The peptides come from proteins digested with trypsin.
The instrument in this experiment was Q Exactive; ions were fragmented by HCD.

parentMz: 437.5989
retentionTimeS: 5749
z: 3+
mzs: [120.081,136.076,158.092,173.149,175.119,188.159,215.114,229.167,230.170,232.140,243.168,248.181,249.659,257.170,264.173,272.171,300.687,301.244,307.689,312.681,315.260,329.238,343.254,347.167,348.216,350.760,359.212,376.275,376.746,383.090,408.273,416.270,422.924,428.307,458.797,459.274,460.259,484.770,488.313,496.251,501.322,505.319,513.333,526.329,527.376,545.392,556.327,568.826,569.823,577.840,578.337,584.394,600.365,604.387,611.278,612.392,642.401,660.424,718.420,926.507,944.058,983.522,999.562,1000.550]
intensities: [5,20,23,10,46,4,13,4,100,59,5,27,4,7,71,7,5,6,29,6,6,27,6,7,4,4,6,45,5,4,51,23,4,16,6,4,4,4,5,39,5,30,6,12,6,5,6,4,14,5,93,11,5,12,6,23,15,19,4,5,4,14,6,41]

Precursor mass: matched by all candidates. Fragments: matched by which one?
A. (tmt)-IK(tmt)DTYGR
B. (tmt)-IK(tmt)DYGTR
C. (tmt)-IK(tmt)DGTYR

A ((tmt)-IK(tmt)DTYGR). The counts of b and y ions that match are 9 for A, 7 for B and 7 for C.

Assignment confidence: 0.98
Marked peaks: {"Imm-Y": 136.076, "y1-NH3": 158.092, "y1": 175.119, "y2-NH3": 215.114, "intact tag": 230.170, "y2": 232.140, "a1": 315.260, "b1": 343.254, "b2(2+)": 350.760, "b3(2+)": 408.273, "b4(2+)": 458.797, "y6(2+)": 484.770, "y4": 496.251, "y5": 611.278}